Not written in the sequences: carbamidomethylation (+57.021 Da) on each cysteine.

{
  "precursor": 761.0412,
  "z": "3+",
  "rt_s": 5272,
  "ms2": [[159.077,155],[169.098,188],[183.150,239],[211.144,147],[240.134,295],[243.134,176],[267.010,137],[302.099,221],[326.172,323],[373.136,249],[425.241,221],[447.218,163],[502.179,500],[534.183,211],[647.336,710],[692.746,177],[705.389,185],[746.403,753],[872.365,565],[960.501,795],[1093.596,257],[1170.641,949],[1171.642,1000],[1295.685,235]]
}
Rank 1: DADAEIEGAPAAPLDVVSLDANK
Chance of being right: 90%
Modifications: none; Chemical formula: C97H157N25O38; Monoisotopic mass: 2280.1121 Da; Backbone bonds with an ion: 9 of 22; Taxon: Mus musculus
Fragment annotation: a2 (159.077), int AP (169.098), int PL-28 (183.150), int PL (211.144), int APA (240.134), int EI (243.134), b3 (302.099), int PLD (326.172), b4 (373.136), int PLDV (425.241), y4 (447.218), b5 (502.179), y6 (647.336), y14^2 (705.389), y7 (746.403), b9 (872.365), y9 (960.501), y11 (1170.641), y11 isotope (1171.642), y13-17 (1295.685)

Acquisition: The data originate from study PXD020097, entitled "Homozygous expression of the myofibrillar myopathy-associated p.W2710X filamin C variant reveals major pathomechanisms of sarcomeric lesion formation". The sample was prepared from Mus musculus. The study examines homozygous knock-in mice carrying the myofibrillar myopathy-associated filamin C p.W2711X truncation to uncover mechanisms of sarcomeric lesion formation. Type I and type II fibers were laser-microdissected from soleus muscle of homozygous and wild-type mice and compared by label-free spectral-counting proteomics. Conditions of this sample: material: soleus muscle fiber sarcoplasm, laser-microdissected; extract: tryptic digest. Proteins were proteolysed with trypsin. Spectra were acquired on Q Exactive.